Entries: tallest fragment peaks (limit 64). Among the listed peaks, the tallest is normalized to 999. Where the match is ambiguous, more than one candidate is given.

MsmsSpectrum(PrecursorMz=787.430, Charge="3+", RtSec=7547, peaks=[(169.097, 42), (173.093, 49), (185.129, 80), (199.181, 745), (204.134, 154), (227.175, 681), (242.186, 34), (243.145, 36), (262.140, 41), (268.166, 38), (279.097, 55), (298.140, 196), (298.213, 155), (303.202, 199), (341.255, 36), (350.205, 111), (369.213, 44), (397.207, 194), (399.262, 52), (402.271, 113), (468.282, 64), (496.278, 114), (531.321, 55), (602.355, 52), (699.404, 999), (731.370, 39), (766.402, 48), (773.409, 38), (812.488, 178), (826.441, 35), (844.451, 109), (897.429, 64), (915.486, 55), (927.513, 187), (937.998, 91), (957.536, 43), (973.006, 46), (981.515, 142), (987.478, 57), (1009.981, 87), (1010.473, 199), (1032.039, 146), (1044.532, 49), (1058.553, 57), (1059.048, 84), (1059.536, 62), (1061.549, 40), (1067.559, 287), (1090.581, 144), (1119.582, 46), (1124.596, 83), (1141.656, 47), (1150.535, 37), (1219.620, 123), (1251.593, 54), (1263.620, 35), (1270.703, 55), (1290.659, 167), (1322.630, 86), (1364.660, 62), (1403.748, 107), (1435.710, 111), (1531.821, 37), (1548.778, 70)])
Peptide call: ILATSGTANKLAEYDIPAEVVGK
Est. probability: 99%
Modifications: none | Formula: C105H174N26O35 | Explained intensity: 79% | Bond coverage: 16 of 22 | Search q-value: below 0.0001 | Protein: Carbamoyl phosphate synthase large chain (carB, P63739) | Measured neutral mass: 2359.268 Da | Order not fixed by the main ion series: G6-K10, G22-K23
Peak annotations: 169.097 is int. PA, 173.093 is int. AT, 185.129 is int. LA, 199.181 is a2, 204.134 is y2, 227.175 is b2, 242.186 is int. KL, 243.145 is int. NK, 279.097 is int. YD, 298.140 is int. PAE, 298.213 is b3, 303.202 is y3, 350.205 is y7 2+, 397.207 is int. DIPA, 399.262 is b4, 402.271 is y4, 468.282 is b5-H2O, 496.278 is int. PAEVV, 602.355 is y6, 699.404 is y7, 812.488 is y8, 915.486 is b18 2+, 927.513 is y9, 937.998 is y18 2+, 957.536 is b10, 973.006 is y19-NH3 2+, 981.515 is y19 2+, 1032.039 is y20 2+, 1058.553 is y21-H2O 2+, 1059.048 is y21-NH3 2+, 1067.559 is y21 2+, 1090.581 is y10, 1141.656 is b12, 1219.620 is y11, 1270.703 is b13, 1290.659 is y12, 1403.748 is y13, 1548.778 is b15

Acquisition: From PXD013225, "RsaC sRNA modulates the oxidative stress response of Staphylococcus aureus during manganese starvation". Species sampled: Staphylococcus aureus. Recorded for this sample: material: cytoplasmic proteins; method: label-free nanoLC-MS/MS. Protein digestion was performed with trypsin.